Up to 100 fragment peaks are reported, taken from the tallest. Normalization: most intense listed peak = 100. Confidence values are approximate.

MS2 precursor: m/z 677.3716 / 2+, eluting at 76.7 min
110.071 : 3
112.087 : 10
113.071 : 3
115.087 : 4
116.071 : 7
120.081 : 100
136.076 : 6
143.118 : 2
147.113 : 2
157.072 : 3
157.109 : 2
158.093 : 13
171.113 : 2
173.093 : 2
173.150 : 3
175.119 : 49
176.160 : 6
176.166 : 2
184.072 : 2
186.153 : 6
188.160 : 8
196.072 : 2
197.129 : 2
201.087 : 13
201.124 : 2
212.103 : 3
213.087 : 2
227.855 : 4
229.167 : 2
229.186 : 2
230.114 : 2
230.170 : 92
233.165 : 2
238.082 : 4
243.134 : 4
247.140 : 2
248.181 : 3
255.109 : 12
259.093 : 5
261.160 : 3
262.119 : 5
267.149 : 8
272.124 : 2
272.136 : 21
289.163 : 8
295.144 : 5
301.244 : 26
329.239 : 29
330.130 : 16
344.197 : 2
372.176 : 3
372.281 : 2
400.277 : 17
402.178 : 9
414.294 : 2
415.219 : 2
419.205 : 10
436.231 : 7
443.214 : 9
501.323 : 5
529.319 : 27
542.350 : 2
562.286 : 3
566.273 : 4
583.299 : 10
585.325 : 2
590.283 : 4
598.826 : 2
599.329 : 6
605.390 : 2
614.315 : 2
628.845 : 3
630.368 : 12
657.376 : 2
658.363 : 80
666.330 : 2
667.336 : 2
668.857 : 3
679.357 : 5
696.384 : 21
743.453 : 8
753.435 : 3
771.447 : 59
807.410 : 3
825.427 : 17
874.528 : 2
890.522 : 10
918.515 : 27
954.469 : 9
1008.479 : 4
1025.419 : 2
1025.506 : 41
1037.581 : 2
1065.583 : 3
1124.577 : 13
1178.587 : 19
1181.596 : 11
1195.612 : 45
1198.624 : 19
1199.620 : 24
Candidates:
* (tmt)-VAEELFFNR, very high
Modified residues: a TMT 6/10/11-plex tag on the N-terminus
Formula: C60[13C]4H97N14[15N]O17
Theoretical neutral mass: 1352.7291 Da
Intensity explained: 74%
Bond coverage: 8 of 8
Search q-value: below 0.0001
Protein: AFG3 like matrix AAA peptidase subunit 2, isoform A (Afg3l2, Q8T4G5)
Taxon: Drosophila melanogaster
Residues whose order the peaks leave open: none
Assigned peaks: 112.09 = Imm-R-NH3; 120.08 = Imm-F; 157.11 = y1-H2O+; 158.09 = y1-NH3+; 173.09 = int(AE-CO); 175.12 = y1+; 201.09 = int(AE); 230.17 = whole tag; 233.17 = int(LF-CO); 243.13 = int(EL); 259.09 = int(EE); 261.16 = int(LF); 262.12 = int(FN); 267.15 = int(FF-CO); 272.14 = y2-NH3+; 289.16 = y2+; 295.14 = int(FF); 301.24 = a1+; 329.24 = b1+; 330.13 = int(AEE); 372.18 = int(EEL); 372.28 = a2+; 400.28 = b2+; 419.21 = y3-NH3+; 436.23 = y3+; 443.21 = int(AEEL); 501.32 = a3+; 529.32 = b3+; 566.27 = y4-NH3+; 583.30 = y4+; 630.37 = a4+; 658.36 = b4+; 668.86 = prec-NH3++; 679.36 = y5-NH3+; 696.38 = y5+; 743.45 = a5+; 753.44 = b5-H2O+; 771.45 = b5+; 807.41 = y6-H2O+; 825.43 = y6+; 890.52 = a6+; 918.52 = b6+; 954.47 = y7+; 1008.48 = y8-NH3+; 1025.51 = y8+; 1065.58 = b7+

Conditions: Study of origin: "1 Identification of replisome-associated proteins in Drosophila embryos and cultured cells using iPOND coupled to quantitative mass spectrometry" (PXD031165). Source species: Drosophila melanogaster. Conditions of this sample: extract: iPOND streptavidin pull-down of EdU-labelled nascent chromatin; multiplexed conditions: EdU pulse and thymidine chase replicates. Protein digestion was performed with trypsin. Spectra were acquired by HCD fragmentation.